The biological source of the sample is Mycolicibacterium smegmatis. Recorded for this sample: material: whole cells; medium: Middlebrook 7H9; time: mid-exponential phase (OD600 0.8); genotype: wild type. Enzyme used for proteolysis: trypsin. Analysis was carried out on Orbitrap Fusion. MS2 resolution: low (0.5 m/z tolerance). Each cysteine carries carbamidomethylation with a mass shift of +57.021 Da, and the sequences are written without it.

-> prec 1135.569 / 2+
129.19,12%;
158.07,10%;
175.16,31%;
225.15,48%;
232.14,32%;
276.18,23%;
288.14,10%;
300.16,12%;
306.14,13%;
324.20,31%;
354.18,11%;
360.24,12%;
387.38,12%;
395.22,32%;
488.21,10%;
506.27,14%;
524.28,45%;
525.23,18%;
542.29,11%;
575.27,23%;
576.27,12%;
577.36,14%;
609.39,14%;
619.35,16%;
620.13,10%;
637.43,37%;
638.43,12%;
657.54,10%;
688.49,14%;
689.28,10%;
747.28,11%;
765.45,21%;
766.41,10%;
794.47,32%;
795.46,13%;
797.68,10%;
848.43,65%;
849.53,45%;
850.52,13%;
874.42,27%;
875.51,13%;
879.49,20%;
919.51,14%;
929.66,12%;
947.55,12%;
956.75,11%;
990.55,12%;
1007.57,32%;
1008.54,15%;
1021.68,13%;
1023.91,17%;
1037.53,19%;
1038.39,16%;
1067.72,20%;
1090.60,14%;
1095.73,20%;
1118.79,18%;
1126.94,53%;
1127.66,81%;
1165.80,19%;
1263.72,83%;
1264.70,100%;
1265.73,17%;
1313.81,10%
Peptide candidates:
1. HSVAELQNKPEYWLSQQGR [0.99]
PTMs: none; Formula: C100H152N30O31; Monoisotopic mass: 2269.1240 Da; Share of listed intensity explained: 55%; Bond coverage: 16 of 18; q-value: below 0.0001; Stretches of unproven order: H1-S2, P10-E11
Annotated peaks:
129.19,12% "?";
158.07,10% "?";
175.16,31% "y1";
225.15,48% "b2";
232.14,32% "y2";
276.18,23% "?";
288.14,10% "?";
300.16,12% "?";
306.14,13% "b3-H2O";
324.20,31% "b3";
354.18,11% "?";
360.24,12% "y3";
387.38,12% "?";
395.22,32% "b4";
488.21,10% "y4";
506.27,14% "b5-H2O";
524.28,45% "b5";
525.23,18% "b5 M+1";
542.29,11% "?";
575.27,23% "y5";
576.27,12% "y5 M+1";
577.36,14% "?";
609.39,14% "a6";
619.35,16% "b6-H2O";
620.13,10% "?";
637.43,37% "b6";
638.43,12% "b6 M+1";
657.54,10% "?";
688.49,14% "y6";
689.28,10% "?";
747.28,11% "?";
765.45,21% "b7";
766.41,10% "b7 M+1";
794.47,32% "?";
795.46,13% "?";
797.68,10% "?";
848.43,65% "b14 2+";
849.53,45% "?";
850.52,13% "?";
874.42,27% "y7";
875.51,13% "y7 M+1";
879.49,20% "b8";
919.51,14% "?";
929.66,12% "?";
947.55,12% "?";
956.75,11% "?";
990.55,12% "b9-NH3";
1007.57,32% "b9";
1008.54,15% "b9 M+1";
1021.68,13% "?";
1023.91,17% "?";
1037.53,19% "y8";
1038.39,16% "y8 M+1";
1067.72,20% "?";
1090.60,14% "?";
1095.73,20% "?";
1118.79,18% "?";
1126.94,53% "p-H2O 2+";
1127.66,81% "?";
1165.80,19% "?";
1263.72,83% "y10";
1264.70,100% "?";
1265.73,17% "?";
1313.81,10% "?"